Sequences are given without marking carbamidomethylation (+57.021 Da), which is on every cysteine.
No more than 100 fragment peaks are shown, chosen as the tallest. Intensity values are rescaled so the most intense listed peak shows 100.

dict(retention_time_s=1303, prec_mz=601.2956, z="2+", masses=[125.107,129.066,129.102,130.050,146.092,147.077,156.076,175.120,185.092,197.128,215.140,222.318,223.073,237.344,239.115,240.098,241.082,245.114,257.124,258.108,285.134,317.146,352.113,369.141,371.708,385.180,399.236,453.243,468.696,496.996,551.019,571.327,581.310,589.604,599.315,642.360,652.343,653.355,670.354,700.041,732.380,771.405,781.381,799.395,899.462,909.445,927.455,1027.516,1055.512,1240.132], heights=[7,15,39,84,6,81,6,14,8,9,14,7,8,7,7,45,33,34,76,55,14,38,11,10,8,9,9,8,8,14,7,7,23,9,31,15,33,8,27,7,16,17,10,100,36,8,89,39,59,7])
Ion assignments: 147.077 = y(1) +Q, 399.236 = b(3) +EIR, 599.315 = b(5) +AE, 670.354 = b(6) +A, 799.395 = b(7) +E, 927.455 = b(8) +Q, 1055.512 = b(9) +Q, 129.066 = y(1)-18, 130.050 = y(1)-17, 257.124 = y(2)-18, 258.108 = y(2)-17, 453.243 = b(4)-17, 581.310 = b(5)-18, 652.343 = b(6)-18, 781.381 = b(7)-18, 909.445 = b(8)-18, 215.140 = a(2), 642.360 = a(6), 771.405 = a(7), 899.462 = a(8), 1027.516 = a(9)
First choice: EIRAEAEQQQ - almost certain
Modified residues: none | Molecular formula: C48H80N16O20 | Intensity explained: 67% | Bond coverage: 6 of 9 | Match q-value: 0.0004 | From protein: Phakinin (BFSP2, Q13515) | Residues: 376-385 | Precursor neutral mass: 1200.577 Da | Cleavage: one end was not made by the enzyme | Order taken from the database: E1-R3, A4-E5

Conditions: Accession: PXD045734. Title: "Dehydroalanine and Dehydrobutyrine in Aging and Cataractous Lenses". Source organism: Homo sapiens. The digest was prepared with trypsin. Fragmentation by HCD; spectra measured on Q Exactive.